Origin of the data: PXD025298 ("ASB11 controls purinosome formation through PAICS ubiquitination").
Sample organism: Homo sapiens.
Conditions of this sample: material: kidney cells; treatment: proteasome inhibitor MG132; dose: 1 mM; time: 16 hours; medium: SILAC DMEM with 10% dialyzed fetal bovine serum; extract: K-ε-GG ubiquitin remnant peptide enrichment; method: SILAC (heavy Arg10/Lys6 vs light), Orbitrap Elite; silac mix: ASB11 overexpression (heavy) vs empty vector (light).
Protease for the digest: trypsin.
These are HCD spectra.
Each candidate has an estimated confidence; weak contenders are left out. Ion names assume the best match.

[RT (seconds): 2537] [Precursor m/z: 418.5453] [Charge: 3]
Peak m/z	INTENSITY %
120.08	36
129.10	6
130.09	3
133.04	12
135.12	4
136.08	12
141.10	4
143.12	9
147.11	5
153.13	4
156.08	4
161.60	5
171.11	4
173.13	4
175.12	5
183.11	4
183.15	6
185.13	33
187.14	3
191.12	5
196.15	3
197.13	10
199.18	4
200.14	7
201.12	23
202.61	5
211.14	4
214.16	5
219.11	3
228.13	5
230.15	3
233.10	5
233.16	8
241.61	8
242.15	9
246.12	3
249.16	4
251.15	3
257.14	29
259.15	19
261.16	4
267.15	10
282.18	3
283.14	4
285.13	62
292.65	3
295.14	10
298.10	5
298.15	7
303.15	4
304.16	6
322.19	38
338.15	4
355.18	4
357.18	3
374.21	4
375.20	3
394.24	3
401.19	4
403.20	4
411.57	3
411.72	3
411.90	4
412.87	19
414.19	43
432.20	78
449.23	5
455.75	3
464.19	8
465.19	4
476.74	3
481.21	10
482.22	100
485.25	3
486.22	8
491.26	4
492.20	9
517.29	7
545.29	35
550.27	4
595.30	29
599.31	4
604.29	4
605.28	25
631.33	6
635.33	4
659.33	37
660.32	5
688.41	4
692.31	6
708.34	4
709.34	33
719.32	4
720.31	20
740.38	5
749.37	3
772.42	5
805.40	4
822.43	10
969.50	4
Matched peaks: 185.13 [y1 +R[Label:13C(6)15N(4)]]; 322.19 [y2 +H]; 161.60 [y2 2+]; 482.22 [y3 +C[Carbamidomethyl]]; 241.61 [y3 2+]; 595.30 [y4 +I]; 298.15 [y4 2+]; 709.34 [y5 +N]; 355.18 [y5 2+]; 822.43 [y6 +I]; 411.72 [y6 2+]; 969.50 [y7 +F]; 485.25 [y7 2+]; 285.13 [b2 +HF]; 432.20 [b3 +F]; 545.29 [b4 +I]; 659.33 [b5 +N]; 772.42 [b6 +I]; 465.19 [y3-NH3]; 233.10 [y3-NH3 2+]; 692.31 [y5-NH3]; 805.40 [y6-NH3]; 403.20 [y6-NH3 2+]; 476.74 [y7-NH3 2+]; 550.27 [y8-NH3 2+]; 414.19 [b3-H2O]; 257.14 [a2]; 517.29 [a4]; 631.33 [a5]; 412.87 [p-NH3 3+]; 200.14 [internal IN-CO]; 228.13 [internal IN]; 233.16 [internal FI-CO]; 261.16 [internal FI]; 267.15 [internal FF-CO]; 295.14 [internal FF]; 298.10 [internal C[Carbamidomethyl]H]; 375.20 [internal FIN]; 120.08 [imm F]; 133.04 [imm C(cam)]
First choice: HFFINIC[Carbamidomethyl]HR[Label:13C(6)15N(4)]
Confidence: very strong
Monoisotopic mass: 1252.6163 Da
Precursor error: -1.8 ppm
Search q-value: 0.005
Source protein: Cation-independent mannose-6-phosphate receptor (IGF2R, P11717)
Location: 513-521
Order not fixed by the main ion series: H1-F2